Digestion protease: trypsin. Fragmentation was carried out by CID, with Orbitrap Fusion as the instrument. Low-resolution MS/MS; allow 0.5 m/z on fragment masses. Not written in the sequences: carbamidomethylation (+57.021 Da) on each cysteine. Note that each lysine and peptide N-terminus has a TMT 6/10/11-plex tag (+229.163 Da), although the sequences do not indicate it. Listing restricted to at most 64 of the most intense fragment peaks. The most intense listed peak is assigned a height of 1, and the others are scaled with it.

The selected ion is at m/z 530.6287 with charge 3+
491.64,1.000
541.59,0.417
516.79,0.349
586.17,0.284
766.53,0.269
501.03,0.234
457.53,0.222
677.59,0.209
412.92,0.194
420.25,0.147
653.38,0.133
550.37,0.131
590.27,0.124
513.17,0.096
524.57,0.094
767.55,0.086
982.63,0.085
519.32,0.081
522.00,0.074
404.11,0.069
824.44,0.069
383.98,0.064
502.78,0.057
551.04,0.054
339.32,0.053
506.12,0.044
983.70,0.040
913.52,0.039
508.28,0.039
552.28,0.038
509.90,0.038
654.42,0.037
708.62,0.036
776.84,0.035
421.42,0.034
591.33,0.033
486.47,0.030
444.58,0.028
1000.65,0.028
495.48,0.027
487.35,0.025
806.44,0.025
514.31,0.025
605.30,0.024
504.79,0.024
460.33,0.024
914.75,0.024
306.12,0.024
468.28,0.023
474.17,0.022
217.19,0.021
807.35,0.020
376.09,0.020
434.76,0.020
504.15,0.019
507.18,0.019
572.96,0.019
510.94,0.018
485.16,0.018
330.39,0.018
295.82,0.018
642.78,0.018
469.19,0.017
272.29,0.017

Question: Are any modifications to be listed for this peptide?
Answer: The answer is no.

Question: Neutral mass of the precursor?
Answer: Subtract 1.00728 from the m/z and multiply the result by 3: 1588.864 Da.

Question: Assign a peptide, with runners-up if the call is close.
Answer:
1) YLFIFSVANMR - very high, 99%

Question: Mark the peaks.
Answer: 306.12: y(2), 339.32: y(6)^2, 412.92: y(7)^2, 420.25: y(3), 421.42: y(3) iso1, 457.53: b(5)^2, 491.64: b(6)-18^2, 501.03: b(6)^2, 524.57: precursor-18^3, 541.59: b(7)-18^2, 550.37: b(7)^2, 586.17: b(8)^2, 590.27: y(5), 591.33: y(5) iso1, 653.38: b(3), 654.42: b(3) iso1, 708.62: b(10)^2, 766.53: b(4), 767.55: b(4) iso1, 806.44: y(7)-18, 824.44: y(7), 913.52: b(5), 982.63: b(6)-18, 983.70: b(6)-18 iso1, 1000.65: b(6)

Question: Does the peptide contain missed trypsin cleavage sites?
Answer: No.

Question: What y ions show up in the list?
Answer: y2, y3, y5, y6 and y7.

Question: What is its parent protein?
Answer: mRNA turnover protein 4 homolog (MRTO4, Q9UKD2), residues 39 to 49.